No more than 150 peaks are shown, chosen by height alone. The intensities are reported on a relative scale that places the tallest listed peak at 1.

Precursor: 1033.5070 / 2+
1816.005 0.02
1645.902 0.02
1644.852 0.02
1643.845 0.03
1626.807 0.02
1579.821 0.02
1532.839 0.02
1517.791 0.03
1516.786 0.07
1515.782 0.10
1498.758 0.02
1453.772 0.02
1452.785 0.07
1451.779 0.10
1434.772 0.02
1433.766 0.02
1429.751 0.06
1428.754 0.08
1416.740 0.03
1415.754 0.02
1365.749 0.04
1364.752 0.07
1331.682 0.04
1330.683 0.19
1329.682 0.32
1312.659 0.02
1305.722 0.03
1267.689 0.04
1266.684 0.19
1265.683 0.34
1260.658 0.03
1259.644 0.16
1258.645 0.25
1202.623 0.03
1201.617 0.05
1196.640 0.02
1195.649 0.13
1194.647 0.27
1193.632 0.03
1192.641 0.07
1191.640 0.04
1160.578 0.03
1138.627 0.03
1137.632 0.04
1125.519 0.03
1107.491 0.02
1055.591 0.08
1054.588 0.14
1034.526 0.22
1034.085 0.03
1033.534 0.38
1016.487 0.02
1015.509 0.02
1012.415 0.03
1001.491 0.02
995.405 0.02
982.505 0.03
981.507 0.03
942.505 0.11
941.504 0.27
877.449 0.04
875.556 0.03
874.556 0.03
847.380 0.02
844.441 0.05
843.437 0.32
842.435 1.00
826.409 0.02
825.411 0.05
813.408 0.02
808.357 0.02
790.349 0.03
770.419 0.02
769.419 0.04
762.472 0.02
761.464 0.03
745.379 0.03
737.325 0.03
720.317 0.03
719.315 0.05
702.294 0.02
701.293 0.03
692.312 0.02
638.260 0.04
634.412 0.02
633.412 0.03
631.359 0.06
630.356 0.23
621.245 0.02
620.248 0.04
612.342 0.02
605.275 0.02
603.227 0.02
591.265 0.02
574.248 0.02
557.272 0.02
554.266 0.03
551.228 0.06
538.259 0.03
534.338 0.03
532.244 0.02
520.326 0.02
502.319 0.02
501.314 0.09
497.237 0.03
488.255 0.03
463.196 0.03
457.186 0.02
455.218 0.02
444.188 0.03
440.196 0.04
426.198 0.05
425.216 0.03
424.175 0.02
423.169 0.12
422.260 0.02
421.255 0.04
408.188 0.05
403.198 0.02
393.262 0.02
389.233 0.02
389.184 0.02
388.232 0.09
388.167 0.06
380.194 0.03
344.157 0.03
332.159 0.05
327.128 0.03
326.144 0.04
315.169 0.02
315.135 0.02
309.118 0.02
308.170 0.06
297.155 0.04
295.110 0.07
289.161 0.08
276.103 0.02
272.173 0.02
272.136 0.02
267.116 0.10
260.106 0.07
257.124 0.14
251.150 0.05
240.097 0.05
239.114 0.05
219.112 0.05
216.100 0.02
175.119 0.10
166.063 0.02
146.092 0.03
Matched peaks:
175.119 y1+ +R
289.161 y2+ +N
388.232 y3+ +V
501.314 y4+ +I
630.356 y5+ +E
745.379 y6+ +D
842.435 y7+ +P
941.504 y8+ +V
1054.588 y9+ +I
1201.617 y10+ +M(+15.99)
1258.645 y11+ +G
1329.682 y12+ +A
1428.754 y13+ +V
1515.782 y14+ +S
1643.845 y15+ +Q
295.110 b2+ +YM
423.169 b3+ +Q
551.228 b4+ +Q
638.260 b5+ +S
737.325 b6+ +V
808.357 b7+ +A
1012.415 b9+ +GM(+15.99)
272.136 y2-NH3+
612.342 y5-H2O+
825.411 y7-NH3+
1137.632 y10-CH4SO+
1194.647 y11-CH4SO+
1265.683 y12-CH4SO+
1312.659 y12-NH3+
1364.752 y13-CH4SO+
1451.779 y14-CH4SO+
1498.758 y14-NH3+
1626.807 y15-NH3+
877.449 y16-H2O++
620.248 b5-H2O+
719.315 b6-H2O+
790.349 b7-H2O+
847.380 b8-H2O+
1107.491 b10-H2O+
1160.578 b11-CH4SO+
267.116 a2+
216.100 internal QS
257.124 internal QQ
260.106 internal MQ
276.103 internal AGM(+15.99)
297.155 internal QSV-H2O
315.169 internal QSV
326.144 internal QQS-H2O
344.157 internal QQS
388.167 internal MQQ
389.184 internal AGM(+15.99)I
389.233 y3+ iso1
424.175 b3+ iso1
502.319 y4+ iso1
631.359 y5+ iso1
720.317 b6-H2O+ iso1
826.409 y7-NH3+ iso1
843.437 y7+ iso1
844.441 y7+ iso2
942.505 y8+ iso1
1055.591 y9+ iso1
1138.627 y10-CH4SO+ iso1
1195.649 y11-CH4SO+ iso1
1202.623 y10+ iso1
1259.644 y11+ iso1
1260.658 y11+ iso2
1266.684 y12-CH4SO+ iso1
1267.689 y12-CH4SO+ iso2
1330.683 y12+ iso1
1331.682 y12+ iso2
1365.749 y13-CH4SO+ iso1
1429.751 y13+ iso1
1452.785 y14-CH4SO+ iso1
1516.786 y14+ iso1
1517.791 y14+ iso2
1644.852 y15+ iso1
First choice: YMQQSVAGM(+15.99)IVPDEIVNR (99%)
Modified residues: oxidation on M9 | Formula: C88H144N24O29S2 | Monoisotopic mass: 2064.9972 Da | Precursor error: +1.1 ppm | Explained intensity: 73% | Observed mass: 2064.999 Da | Residues whose order the peaks leave open: Y1-M2
Probable co-eluting peptide: IHGILVQLPLPDHIDEKK, charge 2, m/z 1033.09; its peaks: b2+ 251.150, b3+ 308.170, b4+ 421.255, b5+ 534.338, b6+ 633.412, b7+ 761.464, y6+ 769.419, b8+ 874.556, y10+ 1191.640

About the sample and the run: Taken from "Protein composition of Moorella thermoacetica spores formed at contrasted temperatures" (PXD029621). Taxon: Moorella thermoacetica ATCC 39073. Experimental condition: strain: ATCC 39073; material: spores; treatment: sporulation at 55 °C; medium: meat liver agar; extract: total spore protein extract. Protein digestion was performed with trypsin. The mass spectrometer used was Exactive Plus, with HCD as the fragmentation method.